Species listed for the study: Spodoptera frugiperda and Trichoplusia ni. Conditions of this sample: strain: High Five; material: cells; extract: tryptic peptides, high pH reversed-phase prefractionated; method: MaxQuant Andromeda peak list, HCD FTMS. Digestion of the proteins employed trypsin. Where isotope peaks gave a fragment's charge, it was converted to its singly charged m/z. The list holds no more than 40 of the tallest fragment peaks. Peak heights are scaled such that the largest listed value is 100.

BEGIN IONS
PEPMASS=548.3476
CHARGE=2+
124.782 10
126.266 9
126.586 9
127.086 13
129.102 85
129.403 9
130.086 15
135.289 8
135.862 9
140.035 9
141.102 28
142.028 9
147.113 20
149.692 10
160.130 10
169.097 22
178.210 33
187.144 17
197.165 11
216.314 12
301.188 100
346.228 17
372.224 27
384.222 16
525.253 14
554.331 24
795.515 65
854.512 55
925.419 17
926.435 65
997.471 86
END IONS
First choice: KIAQAIVAPGK
Confidence: high
Mods: none; Precursor mass error: -0.5 ppm; Explained intensity: 46%; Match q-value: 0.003
Labelled peaks: 129.102 -> y1-H2O, 130.086 -> y1-NH3, 147.113 -> y1, 301.188 -> y3, 372.224 -> y4, 384.222 -> internal IAQA, 795.515 -> b8, 854.512 -> y9